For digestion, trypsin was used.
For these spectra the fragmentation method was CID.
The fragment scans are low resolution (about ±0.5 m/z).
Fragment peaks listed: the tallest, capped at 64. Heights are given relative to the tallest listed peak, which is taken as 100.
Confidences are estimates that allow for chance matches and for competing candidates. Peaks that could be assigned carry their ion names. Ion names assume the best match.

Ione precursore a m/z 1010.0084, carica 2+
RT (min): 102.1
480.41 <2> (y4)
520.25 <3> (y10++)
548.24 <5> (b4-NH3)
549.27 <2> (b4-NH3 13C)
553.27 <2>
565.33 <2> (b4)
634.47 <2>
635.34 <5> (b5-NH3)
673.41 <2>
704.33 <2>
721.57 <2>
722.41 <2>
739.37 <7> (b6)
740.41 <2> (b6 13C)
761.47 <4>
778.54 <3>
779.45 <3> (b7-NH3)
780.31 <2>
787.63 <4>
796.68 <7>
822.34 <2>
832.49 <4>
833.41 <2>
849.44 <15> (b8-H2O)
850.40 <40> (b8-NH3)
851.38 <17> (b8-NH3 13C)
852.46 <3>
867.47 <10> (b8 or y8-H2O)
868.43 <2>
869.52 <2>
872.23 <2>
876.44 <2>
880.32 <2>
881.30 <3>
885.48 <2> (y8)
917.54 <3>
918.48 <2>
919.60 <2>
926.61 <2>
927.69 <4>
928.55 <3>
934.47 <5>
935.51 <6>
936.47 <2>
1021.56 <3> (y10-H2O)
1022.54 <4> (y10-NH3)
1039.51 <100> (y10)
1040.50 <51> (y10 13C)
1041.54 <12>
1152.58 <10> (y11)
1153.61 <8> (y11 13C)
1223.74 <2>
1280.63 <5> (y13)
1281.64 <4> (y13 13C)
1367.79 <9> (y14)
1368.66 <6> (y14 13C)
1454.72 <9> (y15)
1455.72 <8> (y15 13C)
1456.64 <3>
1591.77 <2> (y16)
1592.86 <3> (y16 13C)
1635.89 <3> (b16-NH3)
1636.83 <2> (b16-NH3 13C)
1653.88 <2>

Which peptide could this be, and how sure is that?
1. QIWHSSGAIPGGSNFIGYK (secure)

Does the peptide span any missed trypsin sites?
Missed sites: 0.

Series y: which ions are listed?
y4, y8, y10, y11, y13, y14, y15 and y16.

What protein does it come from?
Peptide ABC transporter substrate-binding protein (B9G79_16565, A0A1Z3NDN3, Bdellovibrio bacteriovorus), residues 395 to 413.

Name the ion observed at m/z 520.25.
m/z 520.25 corresponds to y10++, i.e. the last 10 residues (PGGSNFIGYK), charge 2+.